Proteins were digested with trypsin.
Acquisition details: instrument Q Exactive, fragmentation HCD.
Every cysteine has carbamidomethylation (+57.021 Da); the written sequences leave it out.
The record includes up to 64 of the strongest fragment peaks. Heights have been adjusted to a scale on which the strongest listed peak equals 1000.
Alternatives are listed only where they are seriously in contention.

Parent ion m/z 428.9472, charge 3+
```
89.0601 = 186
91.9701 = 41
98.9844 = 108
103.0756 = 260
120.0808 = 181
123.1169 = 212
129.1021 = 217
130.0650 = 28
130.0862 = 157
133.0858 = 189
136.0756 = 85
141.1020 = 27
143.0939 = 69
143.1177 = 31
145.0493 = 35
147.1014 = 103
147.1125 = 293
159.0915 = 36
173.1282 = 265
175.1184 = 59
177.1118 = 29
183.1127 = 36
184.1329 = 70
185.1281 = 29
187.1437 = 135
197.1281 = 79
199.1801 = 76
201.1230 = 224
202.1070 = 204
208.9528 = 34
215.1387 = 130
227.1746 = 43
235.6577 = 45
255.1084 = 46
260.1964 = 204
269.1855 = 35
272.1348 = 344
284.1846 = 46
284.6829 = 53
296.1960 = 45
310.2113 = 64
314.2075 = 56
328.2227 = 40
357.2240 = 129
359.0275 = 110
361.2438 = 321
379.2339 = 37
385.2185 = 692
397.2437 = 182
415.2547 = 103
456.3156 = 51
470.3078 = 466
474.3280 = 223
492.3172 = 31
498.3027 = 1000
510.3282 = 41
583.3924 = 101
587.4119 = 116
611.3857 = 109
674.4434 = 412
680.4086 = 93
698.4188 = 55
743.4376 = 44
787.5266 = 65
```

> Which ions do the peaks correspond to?
147.11 (y1 +K), 260.20 (y2 +L), 361.24 (y3 +T), 474.33 (y4 +I), 587.41 (y5 +L), 674.44 (y6 +S), 787.53 (y7 +I), 272.13 (b2 +RD), 385.22 (b3 +L), 498.30 (b4 +I), 611.39 (b5 +I), 698.42 (b6 +S), 129.10 (y1-H2O), 130.09 (y1-NH3), 456.32 (y4-H2O), 255.11 (b2-NH3), 680.41 (b6-H2O), 357.22 (a3), 470.31 (a4), 583.39 (a5), 173.13 (int(IS-CO)), 183.11 (int(IS-H2O)), 187.14 (int(IT-CO)), 197.13 (int(IT-H2O)), 199.18 (int(LI-CO)), 201.12 (int(IS)), 215.14 (int(IT)), 227.17 (int(LI)), 296.20 (int(IIS-H2O)), 310.21 (int(LIT-H2O)), 314.21 (int(IIS)), 328.22 (int(LIT)), 415.25 (int(SLIT))

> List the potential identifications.
RDLIISLITLK (prob. 99%)

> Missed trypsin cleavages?
1 altogether: after R1.